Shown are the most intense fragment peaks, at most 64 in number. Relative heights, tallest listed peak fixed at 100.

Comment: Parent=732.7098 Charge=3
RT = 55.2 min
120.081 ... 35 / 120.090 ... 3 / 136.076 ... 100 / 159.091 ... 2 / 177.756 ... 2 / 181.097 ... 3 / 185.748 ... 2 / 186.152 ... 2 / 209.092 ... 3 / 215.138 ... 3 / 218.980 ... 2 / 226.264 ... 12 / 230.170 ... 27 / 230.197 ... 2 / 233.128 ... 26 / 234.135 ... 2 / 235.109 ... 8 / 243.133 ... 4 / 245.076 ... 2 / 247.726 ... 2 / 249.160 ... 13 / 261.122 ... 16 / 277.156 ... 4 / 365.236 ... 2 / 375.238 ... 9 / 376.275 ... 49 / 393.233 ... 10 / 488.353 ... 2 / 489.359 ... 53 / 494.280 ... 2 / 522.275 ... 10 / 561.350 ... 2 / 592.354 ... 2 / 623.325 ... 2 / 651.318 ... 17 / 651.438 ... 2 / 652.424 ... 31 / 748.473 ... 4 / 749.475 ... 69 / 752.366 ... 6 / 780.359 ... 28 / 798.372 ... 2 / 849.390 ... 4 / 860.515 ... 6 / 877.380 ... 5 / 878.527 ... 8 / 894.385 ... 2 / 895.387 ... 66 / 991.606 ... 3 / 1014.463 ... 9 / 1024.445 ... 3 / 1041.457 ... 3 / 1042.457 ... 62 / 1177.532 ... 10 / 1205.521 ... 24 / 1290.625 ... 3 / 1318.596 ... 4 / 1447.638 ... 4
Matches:
  [+229.1629]-YEEEN[+0.9840]FYLEPYLK[+229.1629]: very high, 99%
Mods: a TMT 6/10/11-plex tag on the N-terminus, deamidation on N5 and a TMT 6/10/11-plex tag on K13
Elemental formula: C99[13C]8H152N16[15N]2O31
Theoretical neutral mass: 2195.1080 Da
Cleavages seen: 12 of 12
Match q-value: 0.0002
Taxon: Homo sapiens
Precursor neutral mass: 2195.108 Da
Explained peaks: 136.076 = immonium Y | 749.475 = y4 | 895.387 = b5 | 1042.457 = b6 | 489.359 = y2 | 376.275 = y1 | 120.081 = immonium F | 652.424 = y3 | 780.359 = b4 | 230.170 = intact tag | 233.128 = internal-PY-CO | 1205.521 = b7 | 651.318 = b3 | 261.122 = internal-PY | 249.160 = internal-YL-CO | 522.275 = b2 | 393.233 = b1 | 1014.463 = a6 | 375.238 = y4²⁺ | 752.366 = a4 | 860.515 = y5-H2O | 877.380 = b5-H2O | 277.156 = internal-YL | 1447.638 = b9 | 243.133 = internal-LE | 1318.596 = b8 | 991.606 = y6 | 1024.445 = b6-H2O | 215.138 = internal-LE-CO | 365.236 = a1 | 623.325 = a3 | 245.076 = internal-EN[+0.9840] | 494.280 = a2

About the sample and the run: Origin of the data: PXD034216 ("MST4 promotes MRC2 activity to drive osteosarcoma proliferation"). This sample is of Homo sapiens origin. The enzyme used for digestion was trypsin. Instrument and fragmentation method: Orbitrap Fusion, HCD.